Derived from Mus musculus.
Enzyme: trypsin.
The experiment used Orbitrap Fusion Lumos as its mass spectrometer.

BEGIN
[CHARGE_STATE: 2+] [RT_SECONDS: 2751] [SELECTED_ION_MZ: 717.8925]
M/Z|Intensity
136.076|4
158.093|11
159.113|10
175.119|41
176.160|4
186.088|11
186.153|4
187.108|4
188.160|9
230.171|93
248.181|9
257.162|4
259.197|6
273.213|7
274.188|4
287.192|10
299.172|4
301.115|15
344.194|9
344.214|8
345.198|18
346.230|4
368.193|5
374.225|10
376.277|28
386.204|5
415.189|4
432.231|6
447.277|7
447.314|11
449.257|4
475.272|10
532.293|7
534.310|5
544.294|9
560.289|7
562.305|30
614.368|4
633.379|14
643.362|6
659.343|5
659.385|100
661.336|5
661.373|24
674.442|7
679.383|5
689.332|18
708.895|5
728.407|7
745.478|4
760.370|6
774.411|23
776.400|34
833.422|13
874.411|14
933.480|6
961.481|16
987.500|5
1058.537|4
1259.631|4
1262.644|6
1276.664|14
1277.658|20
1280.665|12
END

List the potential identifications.
[TMT6plex]-GSTSVN[Deamidated]GQISVR (very strong)

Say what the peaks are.
* 158.093 = y1-NH3
* 159.113 = int(SV-CO)
* 175.119 = y1
* 186.088 = int(GQ)
* 187.108 = int(SV)
* 230.171 = cleaved tag
* 257.162 = y2-NH3
* 259.197 = a1
* 274.188 = y2
* 287.192 = b1
* 299.172 = int(GQI)
* 301.115 = int(N[Deamidated]GQ)
* 344.194 = y3-NH3
* 346.230 = a2
* 374.225 = b2
* 386.204 = int(GQIS)
* 447.277 = a3
* 475.272 = b3
* 534.310 = a4
* 544.294 = b4-H2O
* 562.305 = b4
* 633.379 = a5
* 643.362 = b5-H2O
* 659.385 = y6
* 661.373 = b5
* 708.895 = precursor-H2O++
* 774.411 = y7
* 776.400 = b6
* 833.422 = b7
* 933.480 = a8
* 961.481 = b8

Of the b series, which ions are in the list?
b1, b2, b3, b4, b5, b6, b7 and b8.

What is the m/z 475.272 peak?
The peak at m/z 475.272 is assigned to b3, which represents the first 3 residues (GST), charge 1+.

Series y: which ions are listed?
y1, y2, y6 and y7.